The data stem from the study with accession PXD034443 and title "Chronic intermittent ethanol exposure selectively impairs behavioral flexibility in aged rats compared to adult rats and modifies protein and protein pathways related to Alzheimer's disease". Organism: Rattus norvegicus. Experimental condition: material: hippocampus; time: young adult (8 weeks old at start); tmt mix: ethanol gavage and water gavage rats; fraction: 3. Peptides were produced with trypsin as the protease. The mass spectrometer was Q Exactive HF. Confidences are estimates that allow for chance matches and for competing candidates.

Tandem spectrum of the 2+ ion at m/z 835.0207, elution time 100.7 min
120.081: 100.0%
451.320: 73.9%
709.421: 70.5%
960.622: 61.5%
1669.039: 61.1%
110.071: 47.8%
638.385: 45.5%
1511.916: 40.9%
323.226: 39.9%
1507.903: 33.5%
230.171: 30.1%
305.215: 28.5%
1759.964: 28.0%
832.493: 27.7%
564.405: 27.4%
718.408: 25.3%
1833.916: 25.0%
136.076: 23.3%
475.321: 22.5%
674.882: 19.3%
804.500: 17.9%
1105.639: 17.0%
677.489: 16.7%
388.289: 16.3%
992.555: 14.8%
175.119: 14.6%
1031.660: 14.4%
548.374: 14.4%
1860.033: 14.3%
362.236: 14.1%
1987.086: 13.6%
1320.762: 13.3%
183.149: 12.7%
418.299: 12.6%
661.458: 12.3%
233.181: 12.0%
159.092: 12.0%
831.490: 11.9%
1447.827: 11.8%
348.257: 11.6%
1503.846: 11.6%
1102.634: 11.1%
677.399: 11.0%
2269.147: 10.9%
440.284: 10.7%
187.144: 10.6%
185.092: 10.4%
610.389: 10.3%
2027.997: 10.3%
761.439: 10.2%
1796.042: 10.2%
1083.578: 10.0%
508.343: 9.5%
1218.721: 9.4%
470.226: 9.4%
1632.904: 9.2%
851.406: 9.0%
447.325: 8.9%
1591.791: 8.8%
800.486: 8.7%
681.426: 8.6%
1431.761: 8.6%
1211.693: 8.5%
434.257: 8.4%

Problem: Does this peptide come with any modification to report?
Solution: Yes. Present: a TMTpro tag on the N-terminus and a TMTpro tag on K9.

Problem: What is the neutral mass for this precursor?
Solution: 1668.027 Da, the result of (m/z minus 1.00728) times 2.

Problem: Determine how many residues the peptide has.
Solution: The peptide is 9 residues long.

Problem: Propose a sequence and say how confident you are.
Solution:
* (+304.21)-GLYAPWLLK(+304.21) (99%)

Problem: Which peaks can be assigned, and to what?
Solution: y1 451.32 | y2 564.41 | y3 677.49 | y5 960.62 | y6 1031.66 | b1 362.24 | b2 475.32 | b3 638.39 | b4 709.42 | b6 992.56 | b7 1105.64 | b8 1218.72 | a2 447.33 | a3 610.39 | a4 681.43 | p 1669.04 | imm(Y) 136.08 | imm(W) 159.09 | intact tag 305.22

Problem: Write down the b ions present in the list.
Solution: b1, b2, b3, b4, b6, b7 and b8.

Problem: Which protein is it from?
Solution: Major facilitator superfamily domain-containing protein 3 (Mfsd3, Q4V8E5), residues 45 to 53.